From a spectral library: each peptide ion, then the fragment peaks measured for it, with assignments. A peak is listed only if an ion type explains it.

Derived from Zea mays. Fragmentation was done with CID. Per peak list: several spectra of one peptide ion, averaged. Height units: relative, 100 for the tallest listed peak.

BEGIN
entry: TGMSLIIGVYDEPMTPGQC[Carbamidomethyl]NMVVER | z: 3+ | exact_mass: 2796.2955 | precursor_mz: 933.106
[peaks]
595.268[100] [y10++]
1189.528[47] [y10]
872.478[40] [b9]
716.390[37] [b7]
603.307[33] [b6]
645.789[29] [y11++]
963.397[22] [y16++]
760.338[21] [y13++ isotope]
759.837[20] [y13++]
1279.612[14] [b12]
907.401[12] [y7]
490.224[12] [b5]
1041.443[11] [y18++]
773.408[11] [b8]
403.223[10] [y3]
575.312[8] [a6]
688.393[8] [a7]
502.289[8] [y4]
472.215[8] [b5-H2O]
585.298[7] [b6-H2O]
747.369[7] [y6]
1035.539[7] [b10]
698.382[7] [b7-H2O]
1290.573[6] [y11]
1097.985[6] [y19++]
END
Reliability: very strong

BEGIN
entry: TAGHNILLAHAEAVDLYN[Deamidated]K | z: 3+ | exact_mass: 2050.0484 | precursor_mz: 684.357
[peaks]
757.883[100] [b15++ isotope]
1023.487[86] [y9]
757.381[84] [b15++]
820.454[69] [b8]
262.133[67] [y2]
842.944[65] [y15++]
514.776[64] [b10++]
707.375[63] [b7]
594.294[62] [b6]
626.987[56] [y17+++]
678.675[54] [prec-NH3+++]
891.499[52] [b9]
580.772[47] [y10++]
650.662[45] [y18+++]
614.815[44] [b12++]
952.457[30] [y8]
813.930[29] [b16++]
806.354[29] [y7-NH3]
538.280[28] [y4]
1160.558[28] [y10]
952.979[25] [b18++]
605.809[25] [b12-H2O++]
END
Reliability: very strong

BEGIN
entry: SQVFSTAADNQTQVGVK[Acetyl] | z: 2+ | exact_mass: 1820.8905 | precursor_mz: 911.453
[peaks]
216.092[100] [b2]
774.367[94] [b8-H2O]
1101.552[84] [y10]
902.440[76] [prec-H2O++]
1172.594[73] [y11]
531.254[65] [b5-H2O]
462.230[64] [b4]
572.343[53] [y5]
345.211[53] [y3]
444.284[44] [y4]
858.923[44] [y16-H2O++]
794.908[41] [y15-H2O++]
315.157[38] [b3]
1030.512[38] [y9]
632.299[37] [b6-H2O]
745.866[35] [y14-NH3++]
915.484[35] [y8]
889.386[33] [b9-H2O]
573.355[31] [y5 isotope]
1490.714[31] [y14-NH3]
673.392[31] [y6]
549.285[31] [b5]
916.473[31] [y8 isotope]
704.351[30] [b7-NH3]
1507.745[28] [y14]
792.379[27] [b8]
END
Reliability: very strong

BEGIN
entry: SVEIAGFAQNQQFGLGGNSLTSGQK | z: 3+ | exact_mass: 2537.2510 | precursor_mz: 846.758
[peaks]
948.464[100] [y10]
1118.565[45] [y12]
316.145[39] [b3]
891.441[31] [y9]
704.352[28] [b7]
520.264[26] [y5]
500.264[26] [b5]
720.377[24] [y7]
633.319[23] [y13++]
1061.540[16] [y11]
834.419[16] [y8]
1265.627[16] [y13]
557.285[16] [b6]
818.393[15] [y16++]
1055.500[15] [y21++]
775.381[14] [b8]
686.340[13] [b7-H2O]
419.217[12] [y4]
917.942[10] [y18++]
676.355[9] [a7]
END
Reliability: very strong

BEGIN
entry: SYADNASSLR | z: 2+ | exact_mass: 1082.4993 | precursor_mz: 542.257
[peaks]
833.398[100] [y8]
762.361[51] [y7]
647.336[29] [y6]
223.103[22] [a2]
462.259[18] [y4]
533.295[16] [y5]
816.375[9] [y8-NH3]
251.098[8] [b2]
745.339[5] [y7-NH3]
815.386[5] [y8-H2O]
375.229[4] [y3]
322.133[4] [b3]
437.158[3] [b4]
622.234[3] [b6]
630.310[3] [y6-NH3]
534.177[3] [b5-NH3]
744.350[2] [y7-H2O]
996.457[2] [y9]
551.201[2] [b5]
END
Reliability: very strong

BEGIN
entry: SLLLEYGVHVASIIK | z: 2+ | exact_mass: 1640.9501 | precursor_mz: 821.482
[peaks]
314.202[100] [b3]
923.559[100] [y9]
767.468[78] [y7]
1086.620[74] [y10]
721.414[74] [y13++]
664.874[69] [y12++]
556.326[51] [b5]
427.282[48] [b4]
1215.655[46] [y11]
531.337[44] [y5]
1328.736[30] [y12]
543.804[29] [y10++]
630.408[28] [y6]
1012.540[22] [b9]
866.536[22] [y8]
260.189[17] [y2]
201.119[17] [b2]
373.273[15] [y3]
812.472[14] [prec-H2O++]
1112.600[13] [b10 isotope]
719.384[12] [b6]
393.212[11] [int(GVHV)]
1111.593[10] [b10]
857.462[10] [b8-H2O]
777.957[7] [y14++]
END
Reliability: very strong